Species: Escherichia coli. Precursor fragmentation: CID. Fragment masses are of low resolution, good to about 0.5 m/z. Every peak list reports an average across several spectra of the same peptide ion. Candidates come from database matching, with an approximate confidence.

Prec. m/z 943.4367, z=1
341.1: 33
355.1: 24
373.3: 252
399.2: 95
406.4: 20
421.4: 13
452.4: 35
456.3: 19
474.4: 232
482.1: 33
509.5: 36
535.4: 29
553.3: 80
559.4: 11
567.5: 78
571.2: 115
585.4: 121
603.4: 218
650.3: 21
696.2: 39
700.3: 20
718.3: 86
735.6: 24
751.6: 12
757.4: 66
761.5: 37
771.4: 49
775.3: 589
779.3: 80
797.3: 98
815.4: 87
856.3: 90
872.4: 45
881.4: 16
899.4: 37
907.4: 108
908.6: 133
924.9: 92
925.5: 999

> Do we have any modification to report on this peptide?
No modification to report.

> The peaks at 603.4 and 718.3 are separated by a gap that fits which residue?
The interval measures 114.9 and matches aspartate (D), residue mass 115.0.

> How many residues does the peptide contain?
9 residues.

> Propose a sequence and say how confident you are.
APGDETPEK
P(correct): 0.99

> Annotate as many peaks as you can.
341.1 (b4) | 373.3 (y3) | 553.3 (b6-H2O) | 571.2 (b6) | 603.4 (y5) | 650.3 (b7-H2O) | 718.3 (y6) | 775.3 (y7) | 779.3 (b8-H2O) | 797.3 (b8) | 872.4 (y8) | 925.5 (precursor-H2O)